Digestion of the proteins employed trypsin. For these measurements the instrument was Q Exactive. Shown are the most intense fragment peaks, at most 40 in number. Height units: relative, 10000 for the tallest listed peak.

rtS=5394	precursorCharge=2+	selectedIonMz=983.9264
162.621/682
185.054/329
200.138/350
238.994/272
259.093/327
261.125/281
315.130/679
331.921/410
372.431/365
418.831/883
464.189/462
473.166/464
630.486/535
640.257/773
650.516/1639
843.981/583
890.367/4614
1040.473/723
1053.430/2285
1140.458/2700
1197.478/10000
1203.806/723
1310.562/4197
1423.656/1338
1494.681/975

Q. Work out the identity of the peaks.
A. int(YP) 261.13, int(NEA) 315.13, y3 464.19, b4 473.17, b6-NH3 640.26, y7 890.37, y8 1053.43, y9 1140.46, y10 1197.48, y11 1310.56, y12 1423.66, y13 1494.68

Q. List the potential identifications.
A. DNNEALLGSYPVDDEC[Carbamidomethyl]R (99%)

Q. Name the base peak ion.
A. m/z 1197.478 corresponds to y10, i.e. the last 10 residues (GSYPVDDECR), charge 1+.